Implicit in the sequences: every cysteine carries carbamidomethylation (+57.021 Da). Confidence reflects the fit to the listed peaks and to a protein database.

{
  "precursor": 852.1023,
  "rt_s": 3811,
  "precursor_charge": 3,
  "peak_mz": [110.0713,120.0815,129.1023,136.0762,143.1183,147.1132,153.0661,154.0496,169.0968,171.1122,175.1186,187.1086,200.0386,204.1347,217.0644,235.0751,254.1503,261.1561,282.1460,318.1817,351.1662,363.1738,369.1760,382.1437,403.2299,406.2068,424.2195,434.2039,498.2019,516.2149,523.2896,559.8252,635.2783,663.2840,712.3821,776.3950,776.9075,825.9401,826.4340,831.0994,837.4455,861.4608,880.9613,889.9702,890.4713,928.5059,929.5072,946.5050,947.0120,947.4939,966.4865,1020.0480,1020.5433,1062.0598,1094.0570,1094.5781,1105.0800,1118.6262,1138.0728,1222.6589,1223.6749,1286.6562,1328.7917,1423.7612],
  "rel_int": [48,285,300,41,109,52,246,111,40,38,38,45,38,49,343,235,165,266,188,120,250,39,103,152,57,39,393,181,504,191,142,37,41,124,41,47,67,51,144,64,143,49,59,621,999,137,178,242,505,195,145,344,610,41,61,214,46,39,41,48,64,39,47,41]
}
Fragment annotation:
mz,ion
147.1132,y1
204.1347,y2
261.1561,y3
424.2195,y4
523.2896,y5
837.4455,y9
966.4865,y10
1094.5781,y11
776.3950,y15++
825.9401,y16++
861.4608,y17++
889.9702,y18++
946.5050,y19++
1020.0480,y20++
282.1460,b3
369.1760,b4
516.2149,b5
663.2840,b6
129.1023,y1-H2O
187.1086,y2-NH3
406.2068,y4-H2O
880.9613,y18-H2O++
351.1662,b4-H2O
498.2019,b5-H2O
254.1503,a3
143.1183,internal AV-CO
171.1122,internal AV
217.0644,internal SM[Oxidation]-H2O
235.0751,internal SM[Oxidation]
318.1817,internal FLG
382.1437,internal SM[Oxidation]F
120.0815,F immonium
136.0762,Y immonium
890.4713,y18++ iso1
947.0120,y19++ iso1
1020.5433,y20++ iso1
Best hit: [Gln->pyro-Glu]-QAVSM[Oxidation]FLGAVEEAKKEGGTVVYGGK - very strong, 99%
PTMs: cyclisation to pyroglutamate on the N-terminus and oxidation on M5
Formula: C113H180N28O37S
Monoisotopic mass: 2553.2785 Da
Mass error: +2.6 ppm
Backbone bonds with an ion: 16 of 24
Taxon: Homo sapiens
Order taken from the database: Q1-V3, E11-K14, G17-V20

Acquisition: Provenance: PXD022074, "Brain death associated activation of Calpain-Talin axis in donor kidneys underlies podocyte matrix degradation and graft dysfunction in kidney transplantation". Biological source: Homo sapiens. Conditions of this sample: run type: fraction series; material: kidney cortex biopsy, pooled; fraction: gel slice 13. The digesting enzyme was trypsin. Data acquired on Q Exactive HF.